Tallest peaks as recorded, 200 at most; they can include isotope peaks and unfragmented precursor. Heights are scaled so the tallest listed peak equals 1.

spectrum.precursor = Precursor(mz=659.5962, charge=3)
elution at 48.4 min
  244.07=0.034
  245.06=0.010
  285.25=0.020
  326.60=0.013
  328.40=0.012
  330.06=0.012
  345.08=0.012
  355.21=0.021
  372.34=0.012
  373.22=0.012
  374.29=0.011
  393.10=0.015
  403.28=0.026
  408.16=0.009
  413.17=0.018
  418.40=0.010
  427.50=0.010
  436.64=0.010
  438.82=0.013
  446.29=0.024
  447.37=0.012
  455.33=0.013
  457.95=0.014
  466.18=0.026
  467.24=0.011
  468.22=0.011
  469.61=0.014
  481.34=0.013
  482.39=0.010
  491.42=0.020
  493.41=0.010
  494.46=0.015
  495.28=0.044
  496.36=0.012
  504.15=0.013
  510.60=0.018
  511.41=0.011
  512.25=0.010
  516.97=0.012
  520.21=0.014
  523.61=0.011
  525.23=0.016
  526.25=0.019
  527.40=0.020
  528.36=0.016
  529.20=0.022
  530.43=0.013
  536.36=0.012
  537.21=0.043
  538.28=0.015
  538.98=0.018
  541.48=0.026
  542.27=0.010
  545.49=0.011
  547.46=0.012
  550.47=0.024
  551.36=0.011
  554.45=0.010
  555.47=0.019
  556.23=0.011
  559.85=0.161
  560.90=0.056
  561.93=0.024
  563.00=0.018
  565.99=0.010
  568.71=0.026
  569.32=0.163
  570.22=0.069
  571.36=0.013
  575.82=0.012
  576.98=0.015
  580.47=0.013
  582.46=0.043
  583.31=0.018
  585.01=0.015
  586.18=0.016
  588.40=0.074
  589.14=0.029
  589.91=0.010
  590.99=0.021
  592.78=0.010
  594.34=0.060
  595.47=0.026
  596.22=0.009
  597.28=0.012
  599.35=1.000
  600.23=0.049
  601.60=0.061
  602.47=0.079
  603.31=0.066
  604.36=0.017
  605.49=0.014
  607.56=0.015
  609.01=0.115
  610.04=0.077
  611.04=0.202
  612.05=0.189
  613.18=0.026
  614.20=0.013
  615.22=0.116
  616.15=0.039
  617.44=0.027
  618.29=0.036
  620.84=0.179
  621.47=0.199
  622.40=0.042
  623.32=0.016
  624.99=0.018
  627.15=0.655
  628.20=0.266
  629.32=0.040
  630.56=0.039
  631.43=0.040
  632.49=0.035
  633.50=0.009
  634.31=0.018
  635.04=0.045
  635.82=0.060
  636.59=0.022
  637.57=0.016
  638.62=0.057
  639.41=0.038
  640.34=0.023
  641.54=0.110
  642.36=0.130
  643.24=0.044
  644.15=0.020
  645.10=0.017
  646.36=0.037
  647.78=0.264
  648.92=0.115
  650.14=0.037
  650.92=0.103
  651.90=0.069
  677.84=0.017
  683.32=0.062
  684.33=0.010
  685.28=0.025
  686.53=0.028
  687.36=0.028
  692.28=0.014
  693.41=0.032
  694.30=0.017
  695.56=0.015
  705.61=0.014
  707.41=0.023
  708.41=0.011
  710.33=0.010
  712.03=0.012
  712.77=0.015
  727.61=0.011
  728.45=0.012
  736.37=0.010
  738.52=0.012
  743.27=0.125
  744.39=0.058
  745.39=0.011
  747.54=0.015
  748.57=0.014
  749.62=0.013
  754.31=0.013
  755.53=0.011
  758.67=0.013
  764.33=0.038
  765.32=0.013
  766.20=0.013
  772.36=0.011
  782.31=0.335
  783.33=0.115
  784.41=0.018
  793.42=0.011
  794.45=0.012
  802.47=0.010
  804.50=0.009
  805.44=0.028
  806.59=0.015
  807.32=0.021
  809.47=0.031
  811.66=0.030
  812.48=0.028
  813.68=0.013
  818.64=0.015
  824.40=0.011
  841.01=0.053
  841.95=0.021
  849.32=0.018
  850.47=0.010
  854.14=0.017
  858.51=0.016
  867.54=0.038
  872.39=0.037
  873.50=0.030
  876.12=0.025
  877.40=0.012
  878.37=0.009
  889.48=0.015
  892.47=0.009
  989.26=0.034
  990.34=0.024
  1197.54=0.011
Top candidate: ES[Phospho]PC[Carbamidomethyl]RDS[Phospho]LESSPVEPK
Estimated confidence: fair, 80%
Next best: ES[Phospho]PC[Carbamidomethyl]RDSLESS[Phospho]PVEPK [speculative, 5%]
The doubt is over which residue is modified.
Protein: Ankyrin-2 (Ank2, Q8C8R3)
Organism: Mus musculus
Neutral mass: 1975.767 Da
Fragment assignments (top candidate):
627.15,p-H3PO4+++
569.32,y5+
743.27,y7+
570.22,y5+ iso1
744.39,y7+ iso1
841.01,y14++
872.39,y8+
244.07,y2+
568.71,b9-H3PO4++
355.21,y3-H2O+

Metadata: Organism of origin: Mus musculus. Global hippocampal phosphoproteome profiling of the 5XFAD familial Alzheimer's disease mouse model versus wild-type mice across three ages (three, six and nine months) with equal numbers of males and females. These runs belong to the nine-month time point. Recorded for this sample: material: hippocampus; time: 9 months of age; extract: TiO2-enriched phosphopeptides. The protease used was trypsin. Spectra were acquired by CID fragmentation; the instrument was LTQ Orbitrap Elite. Fragment tolerance: 0.5 m/z.